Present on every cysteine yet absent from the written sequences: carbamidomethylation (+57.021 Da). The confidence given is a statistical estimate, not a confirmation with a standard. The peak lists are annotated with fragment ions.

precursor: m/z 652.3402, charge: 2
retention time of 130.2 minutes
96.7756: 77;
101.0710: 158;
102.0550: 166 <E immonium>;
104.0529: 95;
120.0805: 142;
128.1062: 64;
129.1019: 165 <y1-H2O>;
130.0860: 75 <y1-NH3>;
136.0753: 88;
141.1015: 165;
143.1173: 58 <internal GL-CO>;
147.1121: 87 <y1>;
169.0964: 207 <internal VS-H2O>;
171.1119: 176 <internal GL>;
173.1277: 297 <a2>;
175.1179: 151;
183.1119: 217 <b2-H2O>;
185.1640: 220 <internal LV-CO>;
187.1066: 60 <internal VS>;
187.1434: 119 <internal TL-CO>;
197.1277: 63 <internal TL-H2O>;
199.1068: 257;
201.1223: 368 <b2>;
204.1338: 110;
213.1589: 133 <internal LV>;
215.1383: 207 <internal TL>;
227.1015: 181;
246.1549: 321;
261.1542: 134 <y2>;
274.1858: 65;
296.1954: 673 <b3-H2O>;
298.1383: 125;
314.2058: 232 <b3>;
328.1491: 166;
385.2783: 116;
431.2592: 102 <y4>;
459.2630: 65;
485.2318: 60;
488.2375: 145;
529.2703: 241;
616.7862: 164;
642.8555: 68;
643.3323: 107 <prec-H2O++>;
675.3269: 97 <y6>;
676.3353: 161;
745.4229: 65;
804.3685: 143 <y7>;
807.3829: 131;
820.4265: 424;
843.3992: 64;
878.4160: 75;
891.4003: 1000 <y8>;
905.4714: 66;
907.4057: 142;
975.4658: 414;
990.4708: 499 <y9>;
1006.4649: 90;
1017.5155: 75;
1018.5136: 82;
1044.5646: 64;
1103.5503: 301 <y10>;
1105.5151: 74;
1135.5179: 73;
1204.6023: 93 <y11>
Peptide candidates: {"VTLVSES[Formyl]EGLNK": "85%", "something unlisted": "15%"}
Modified residues: formylation on S7 | Chemical formula: C55H94N14O22 | Calculated monoisotopic mass: 1302.6667 Da | Explained intensity: 54% | Bond coverage: 9 of 11 | Measured neutral mass: 1302.666 Da

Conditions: Sample details: organism: Synechococcus; treatment: cyanophage infection. Digested with trypsin. MS2 spectra: HCD, acquired on Q Exactive.